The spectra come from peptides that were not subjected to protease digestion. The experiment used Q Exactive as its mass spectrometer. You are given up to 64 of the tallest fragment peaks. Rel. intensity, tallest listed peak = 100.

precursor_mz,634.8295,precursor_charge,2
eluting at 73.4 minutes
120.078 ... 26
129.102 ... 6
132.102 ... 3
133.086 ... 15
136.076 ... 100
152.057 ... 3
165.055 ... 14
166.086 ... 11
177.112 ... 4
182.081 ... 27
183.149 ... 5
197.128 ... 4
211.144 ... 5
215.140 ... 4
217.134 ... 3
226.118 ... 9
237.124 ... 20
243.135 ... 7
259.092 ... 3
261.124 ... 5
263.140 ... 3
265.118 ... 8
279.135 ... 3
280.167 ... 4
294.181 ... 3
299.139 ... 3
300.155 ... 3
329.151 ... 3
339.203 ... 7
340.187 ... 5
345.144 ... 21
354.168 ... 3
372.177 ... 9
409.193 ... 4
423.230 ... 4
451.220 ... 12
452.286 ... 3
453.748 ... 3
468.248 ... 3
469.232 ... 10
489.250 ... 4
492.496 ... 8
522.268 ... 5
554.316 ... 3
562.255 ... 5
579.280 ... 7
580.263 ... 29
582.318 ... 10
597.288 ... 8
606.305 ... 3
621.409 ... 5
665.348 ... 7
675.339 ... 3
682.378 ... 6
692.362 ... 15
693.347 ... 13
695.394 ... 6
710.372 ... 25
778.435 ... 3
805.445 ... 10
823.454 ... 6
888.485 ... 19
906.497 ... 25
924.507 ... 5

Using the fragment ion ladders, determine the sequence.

Precursor at m/z 634.8295 and 2+, hence neutral mass 1267.644 Da.

From the N-terminus, the b series, with one proton (1.007) as its origin:
b2 226.118: +225.111 = a gap that could be P + Q
b3 339.203: +113.085 = L/I
b4 468.248: +129.045 = E
b5 597.288: +129.040 = E
b6 710.372: +113.084 = L/I
b7 823.454: +113.082 = L/I
b8 924.507: +101.053 = T
Step from the final b ion to the whole peptide (MH+ - H2O): 326.13 = maybe Y + Y

Result: (225.111 Da)LEELLT(326.13 Da), incomplete where a mass is shown. Any L could be I.

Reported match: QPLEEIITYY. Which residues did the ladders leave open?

225.111 = QP (calculated 225.111)
326.13 = YY (calculated 326.127)
Its calculated mass is 1267.634 Da, and the precursor gives 1267.644.

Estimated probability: 99%
Peak identities: Y immonium 136.08; y(1) 182.08; internal PL-CO 183.15; internal IT-H2O 197.13; internal PL 211.14; internal IT 215.14; b(2) 226.12; internal TY-CO 237.12; internal LE 243.14; internal EE 259.09; internal TY 265.12; b(3) 339.20; internal PLE 340.19; y(2) 345.14; internal LEE-H2O 354.17; internal LEE 372.18; b(4)-NH3 451.22; b(4) 468.25; internal PLEE 469.23; b(5)-H2O 579.28; b(5)-NH3 580.26; b(5) 597.29; a(6) 682.38; b(6)-H2O 692.36; b(6)-NH3 693.35; internal PLEEII 695.39; b(6) 710.37; b(7)-H2O 805.45; b(7) 823.45; b(8)-H2O 906.50; b(8) 924.51